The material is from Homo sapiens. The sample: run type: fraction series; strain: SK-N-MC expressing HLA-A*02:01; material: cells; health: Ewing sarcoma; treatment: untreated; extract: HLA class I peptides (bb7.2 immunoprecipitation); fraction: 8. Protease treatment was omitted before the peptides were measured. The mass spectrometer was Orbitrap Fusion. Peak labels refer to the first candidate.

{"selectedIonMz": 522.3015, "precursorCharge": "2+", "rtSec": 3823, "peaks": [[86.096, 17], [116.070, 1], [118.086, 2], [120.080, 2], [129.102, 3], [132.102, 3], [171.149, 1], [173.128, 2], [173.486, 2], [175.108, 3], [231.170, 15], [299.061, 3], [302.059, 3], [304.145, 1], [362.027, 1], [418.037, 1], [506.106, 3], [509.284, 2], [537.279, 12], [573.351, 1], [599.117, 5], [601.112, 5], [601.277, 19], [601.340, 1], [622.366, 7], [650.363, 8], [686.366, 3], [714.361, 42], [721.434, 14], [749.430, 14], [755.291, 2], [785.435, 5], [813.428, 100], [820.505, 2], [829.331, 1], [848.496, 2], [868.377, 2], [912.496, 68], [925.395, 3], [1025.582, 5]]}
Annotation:
132.10: y1
231.17: y2
304.15: b2
601.28: b5
714.36: b6
813.43: b7
912.50: b8
537.28: b5-CH4SO
650.36: b6-CH4SO
749.43: b7-CH4SO
848.50: b8-CH4SO
686.37: a6
785.44: a7
86.10: imm L/I
Possible peptides:
1. RM(+15.99)PAEIVVL: high
PTMs: oxidation on M2
Chemical formula: C46H82N12O13S
Calculated mass: 1042.5845 Da
Precursor error: +3.8 ppm
Matched intensity: 80%
Backbone bonds with an ion: 5 of 8
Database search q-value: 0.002
Source protein: Spindlin interactor and repressor of chromatin-binding protein (SPINDOC, Q9BUA3)
Position in protein: 170-178
Species: Homo sapiens
Precursor neutral mass: 1042.588 Da
Order not shown by the fragments: R1-M2, P3-E5